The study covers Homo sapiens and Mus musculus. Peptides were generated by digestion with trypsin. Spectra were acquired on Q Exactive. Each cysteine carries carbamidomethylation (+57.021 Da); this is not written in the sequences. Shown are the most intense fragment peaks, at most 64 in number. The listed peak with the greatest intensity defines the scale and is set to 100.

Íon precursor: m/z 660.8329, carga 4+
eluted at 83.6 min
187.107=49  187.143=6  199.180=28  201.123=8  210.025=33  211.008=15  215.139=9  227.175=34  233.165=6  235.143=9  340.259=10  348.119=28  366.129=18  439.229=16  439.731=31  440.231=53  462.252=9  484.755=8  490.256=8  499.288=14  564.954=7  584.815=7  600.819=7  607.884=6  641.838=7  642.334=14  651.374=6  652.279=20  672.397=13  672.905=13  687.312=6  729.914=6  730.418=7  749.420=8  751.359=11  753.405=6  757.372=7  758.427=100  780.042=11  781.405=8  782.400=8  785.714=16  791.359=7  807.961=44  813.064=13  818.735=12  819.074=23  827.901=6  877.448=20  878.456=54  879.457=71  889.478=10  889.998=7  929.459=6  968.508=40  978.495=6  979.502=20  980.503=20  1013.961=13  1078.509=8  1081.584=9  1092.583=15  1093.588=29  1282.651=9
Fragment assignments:
- y4, 462.252
- y6 +YK, 753.405
- y8 +SQ, 968.508
- y8^2+, 484.755
- y9 +I, 1081.584
- y10^2+ +S, 584.815
- y11 +N, 1282.651
- y11^2+, 641.838
- y14^2+ +ENE, 827.901
- y17^2+ +NEE, 1013.961
- y20^3+ +SLK, 785.714
- y21^3+ +V, 818.735
- b2 +SV, 187.107
- y21^3+ isotope, 819.074
Top candidate: SVVSLKNEEENENSISQYKESVK
How sure: 0.90
Formula: C111H182N30O44 | Theoretical neutral mass: 2639.2926 Da | Precursor error: +3.7 ppm | Bonds covered: 10 of 22 | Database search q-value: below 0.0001 | Protein's organism: Homo sapiens | Order not fixed by the main ion series: S1-V2, S4-K6, N7-E9, E10-E12, S16-Q17, Y18-K19, E20-K23